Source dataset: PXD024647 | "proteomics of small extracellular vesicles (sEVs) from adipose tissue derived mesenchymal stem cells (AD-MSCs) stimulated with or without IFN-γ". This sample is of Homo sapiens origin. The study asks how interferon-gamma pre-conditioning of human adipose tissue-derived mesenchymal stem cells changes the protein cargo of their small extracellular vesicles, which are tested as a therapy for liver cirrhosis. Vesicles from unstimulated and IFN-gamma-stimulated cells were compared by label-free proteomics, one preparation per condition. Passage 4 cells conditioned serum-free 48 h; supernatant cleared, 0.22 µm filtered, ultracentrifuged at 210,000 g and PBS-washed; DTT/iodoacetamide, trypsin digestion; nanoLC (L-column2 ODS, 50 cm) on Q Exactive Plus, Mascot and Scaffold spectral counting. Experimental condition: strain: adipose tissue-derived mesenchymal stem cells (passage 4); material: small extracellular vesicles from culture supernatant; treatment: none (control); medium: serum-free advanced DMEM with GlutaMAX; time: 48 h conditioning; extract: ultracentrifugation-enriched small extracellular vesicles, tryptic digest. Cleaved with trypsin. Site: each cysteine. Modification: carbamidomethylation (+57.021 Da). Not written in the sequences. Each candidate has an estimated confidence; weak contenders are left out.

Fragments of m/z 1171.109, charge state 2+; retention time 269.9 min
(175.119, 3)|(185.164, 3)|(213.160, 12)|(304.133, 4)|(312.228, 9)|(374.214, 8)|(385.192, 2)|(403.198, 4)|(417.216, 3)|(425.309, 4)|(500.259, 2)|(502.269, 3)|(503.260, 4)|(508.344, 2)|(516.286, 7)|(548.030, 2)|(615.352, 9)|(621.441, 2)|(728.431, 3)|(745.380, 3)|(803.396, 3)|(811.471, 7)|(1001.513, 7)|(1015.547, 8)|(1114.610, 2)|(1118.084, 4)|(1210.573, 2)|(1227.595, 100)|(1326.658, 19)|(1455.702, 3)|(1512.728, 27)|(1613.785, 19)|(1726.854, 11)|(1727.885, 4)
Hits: no confident match